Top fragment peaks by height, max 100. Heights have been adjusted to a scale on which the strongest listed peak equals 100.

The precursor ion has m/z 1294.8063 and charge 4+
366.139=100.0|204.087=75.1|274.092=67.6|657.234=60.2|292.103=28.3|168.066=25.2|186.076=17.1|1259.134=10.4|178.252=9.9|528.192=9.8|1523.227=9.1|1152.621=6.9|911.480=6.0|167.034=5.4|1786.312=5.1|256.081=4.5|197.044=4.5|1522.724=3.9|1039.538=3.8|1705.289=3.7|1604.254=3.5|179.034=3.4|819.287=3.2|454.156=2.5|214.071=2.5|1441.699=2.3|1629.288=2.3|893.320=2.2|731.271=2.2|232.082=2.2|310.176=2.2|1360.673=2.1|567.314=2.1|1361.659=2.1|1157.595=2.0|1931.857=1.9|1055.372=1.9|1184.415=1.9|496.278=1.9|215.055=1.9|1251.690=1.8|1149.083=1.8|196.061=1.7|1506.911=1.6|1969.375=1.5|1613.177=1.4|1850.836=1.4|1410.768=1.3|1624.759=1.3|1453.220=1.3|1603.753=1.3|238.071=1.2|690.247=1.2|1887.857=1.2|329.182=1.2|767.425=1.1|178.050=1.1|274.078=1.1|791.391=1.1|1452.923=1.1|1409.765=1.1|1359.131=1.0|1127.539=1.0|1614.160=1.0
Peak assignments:
- 310.176: y2
- 496.278: y4
- 567.314: y5
- 767.425: y7
- 911.480: y9
- 1039.538: y10
- 1152.621: y11
- 1251.690: y12
- 1409.765: y14
- 329.182: b3
- 791.391: b7
- 168.066: HexNAc-2H2O
- 186.076: HexNAc-H2O
- 204.087: HexNAc
- 274.092: NeuAc-H2O
- 292.103: NeuAc
- 366.139: HexHexNAc
- 528.192: Hex2HexNAc
- 657.234: HexHexNAcNeuAc
- 1157.595: Y0^2+
- 1259.134: Y1^2+
- 1360.673: Y2^2+
- 1441.699: Y3^2+
- 1522.724: Y4^2+
- 1603.753: Y5^2+
- 1410.768: y14 isotope
- 1523.227: Y4^2+ isotope
- 1604.254: Y5^2+ isotope
ID: VTQVYAEN(HexNAc5Hex6NeuAc3)GTVLQGSTVASVYK as its M+1 isotope
Confidence: 90%
PTMs: an N-glycan of composition HexNAc5Hex6NeuAc3 on N8; Molecular formula: C211H340N34O114; Calculated monoisotopic mass: 5174.1853 Da; Backbone bonds with an ion: 11 of 21; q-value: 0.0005; Organism: Homo sapiens

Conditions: The material is from Homo sapiens. Experimental condition: material: blood plasma IgG; clinical group: healthy control. Enzymatic digestion was performed using trypsin. Acquisition: HCD on Orbitrap Fusion Lumos.